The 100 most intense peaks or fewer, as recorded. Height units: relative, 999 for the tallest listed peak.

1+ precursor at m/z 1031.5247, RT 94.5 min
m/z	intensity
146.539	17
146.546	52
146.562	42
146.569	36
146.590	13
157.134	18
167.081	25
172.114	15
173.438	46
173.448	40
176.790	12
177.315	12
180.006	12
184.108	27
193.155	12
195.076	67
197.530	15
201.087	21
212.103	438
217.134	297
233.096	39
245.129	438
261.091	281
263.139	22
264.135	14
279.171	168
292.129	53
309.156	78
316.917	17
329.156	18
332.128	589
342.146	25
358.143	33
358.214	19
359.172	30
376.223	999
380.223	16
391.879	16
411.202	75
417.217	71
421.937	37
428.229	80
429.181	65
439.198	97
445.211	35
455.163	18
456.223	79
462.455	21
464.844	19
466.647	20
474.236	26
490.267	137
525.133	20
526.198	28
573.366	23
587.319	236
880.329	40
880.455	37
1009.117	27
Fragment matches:
y3: 376.223
b3: 332.128
internal PN: 212.103
internal PF: 245.129
internal PF-CO: 217.134
b2: 261.091
y5: 587.319
y2: 279.171
y4: 490.267
internal PNPF: 456.223
internal PNP: 309.156
a4: 417.217
a2: 233.096
b4: 445.211
internal NPF: 359.172
internal PN-CO: 184.108
internal EA: 201.087
y3-H2O: 358.214
Putative peptide: MEAIPNPFI [very strong]
Modified residues: none | Formula: C48H74N10O13S | Mass error: +1.6 ppm | Explained intensity: 76% | Bond coverage: 6 of 8 | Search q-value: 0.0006 | Protein match: U6 snRNA-associated Sm-like protein LSm7 (LSM7, Q9UK45) | Neutral mass: 1030.517 Da | Stretches of unproven order: M1-E2, F8-I9

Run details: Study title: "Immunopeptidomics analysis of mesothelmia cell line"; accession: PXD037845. The sample was taken from Homo sapiens. There was no protease digestion in this experiment. Source instrument: Orbitrap Fusion.